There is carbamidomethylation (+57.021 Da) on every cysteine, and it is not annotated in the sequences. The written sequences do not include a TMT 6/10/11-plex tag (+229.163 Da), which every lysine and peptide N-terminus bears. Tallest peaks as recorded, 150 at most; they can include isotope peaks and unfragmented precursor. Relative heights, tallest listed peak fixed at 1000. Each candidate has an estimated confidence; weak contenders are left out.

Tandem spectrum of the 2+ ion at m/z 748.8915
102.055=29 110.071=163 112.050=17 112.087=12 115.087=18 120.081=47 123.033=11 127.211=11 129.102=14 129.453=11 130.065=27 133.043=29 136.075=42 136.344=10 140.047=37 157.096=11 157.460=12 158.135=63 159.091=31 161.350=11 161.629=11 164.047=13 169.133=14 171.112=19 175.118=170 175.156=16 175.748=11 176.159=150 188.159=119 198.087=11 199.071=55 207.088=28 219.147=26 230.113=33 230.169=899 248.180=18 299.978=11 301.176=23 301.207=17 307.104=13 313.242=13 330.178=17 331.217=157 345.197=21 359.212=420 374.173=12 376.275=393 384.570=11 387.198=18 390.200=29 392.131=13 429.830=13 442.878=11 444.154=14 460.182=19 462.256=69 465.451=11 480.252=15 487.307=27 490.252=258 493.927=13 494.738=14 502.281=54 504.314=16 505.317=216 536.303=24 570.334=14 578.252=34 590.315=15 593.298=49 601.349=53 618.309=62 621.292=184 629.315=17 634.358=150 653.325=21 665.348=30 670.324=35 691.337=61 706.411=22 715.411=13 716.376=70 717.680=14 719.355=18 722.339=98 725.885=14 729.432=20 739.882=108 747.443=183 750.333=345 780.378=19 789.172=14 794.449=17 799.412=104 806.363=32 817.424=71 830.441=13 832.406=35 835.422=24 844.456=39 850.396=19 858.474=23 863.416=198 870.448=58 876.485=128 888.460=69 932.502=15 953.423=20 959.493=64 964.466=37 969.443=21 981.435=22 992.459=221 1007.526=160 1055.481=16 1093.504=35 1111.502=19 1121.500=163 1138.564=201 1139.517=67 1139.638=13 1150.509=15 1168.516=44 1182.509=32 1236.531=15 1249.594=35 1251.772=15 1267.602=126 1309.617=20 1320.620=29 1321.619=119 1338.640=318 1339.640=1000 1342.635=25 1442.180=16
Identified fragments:
| m/z | ion |
|---|---|
| 376.275 | y1 |
| 505.317 | y2 |
| 634.358 | y3 |
| 876.485 | y5 |
| 1007.526 | y6 |
| 1138.564 | y7 |
| 359.212 | b1 |
| 490.252 | b2 |
| 621.292 | b3 |
| 863.416 | b5 |
| 992.459 | b6 |
| 1121.500 | b7 |
| 487.307 | y2-H2O |
| 729.432 | y4-H2O |
| 858.474 | y5-H2O |
| 331.217 | a1 |
| 462.256 | a2 |
| 593.298 | a3 |
| 835.422 | a5 |
| 964.466 | a6 |
| 1093.504 | a7 |
| 739.882 | precursor-H2O(2+) |
| 374.173 | internal MEL |
| 392.131 | internal MME |
| 102.055 | imm. E |
| 230.169 | intact tag |
Match: EMMELEEK
P(correct): 0.98
Modifications: only the fixed ones | Molecular formula: C58[13C]8H111N11[15N]2O21S2 | Calculated mass: 1495.7668 Da | Mass error: +1.1 ppm | Intensity explained: 44% | Backbone bonds with an ion: 6 of 7 | Protein's organism: Nematostella vectensis | Residues the ladder does not order: E4-L5

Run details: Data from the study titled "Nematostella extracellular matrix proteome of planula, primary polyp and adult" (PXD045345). Sample from Nematostella vectensis. Recorded for this sample: material: decellularized mesoglea (extracellular matrix). The proteins underwent trypsin digestion. Analysis was carried out on Q Exactive.